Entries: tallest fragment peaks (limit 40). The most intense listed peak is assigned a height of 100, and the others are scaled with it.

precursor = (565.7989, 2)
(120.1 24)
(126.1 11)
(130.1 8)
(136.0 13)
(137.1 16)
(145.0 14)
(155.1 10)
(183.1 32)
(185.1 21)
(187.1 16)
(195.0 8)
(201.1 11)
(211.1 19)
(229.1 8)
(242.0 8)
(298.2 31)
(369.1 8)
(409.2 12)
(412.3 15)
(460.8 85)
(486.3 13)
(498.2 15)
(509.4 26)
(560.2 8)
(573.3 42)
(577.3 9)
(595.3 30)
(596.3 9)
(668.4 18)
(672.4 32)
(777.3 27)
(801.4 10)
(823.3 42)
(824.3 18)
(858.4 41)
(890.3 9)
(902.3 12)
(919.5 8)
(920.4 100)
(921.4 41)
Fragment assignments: a2 (183.1), y1 (185.1), b2 (211.1), y5^2 (298.2), y7^2 (412.3), y8^2 (460.8), y4 (498.2), y9^2 (509.4), y5 (595.3), y5 isotope (596.3), y7 (823.3), y7 isotope (824.3), y8 (920.4), y8 isotope (921.4)
Best candidate: LPPPMPPSER[Label:13C(6)15N(4)] (very high, 99%)
Modified residues: a heavy SILAC label on R10
Error: +0.3 ppm
Bonds covered: 6 of 9
Protein match: Calcium homeostasis endoplasmic reticulum protein (CHERP, Q8IWX8)
Residues: 676-685
Order not fixed by the main ion series: P4-M5, P7-E9

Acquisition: The biological source of the sample is Homo sapiens. The peptides were measured on Orbitrap Fusion. Fragments were measured at unit resolution, so match them within 0.5 m/z.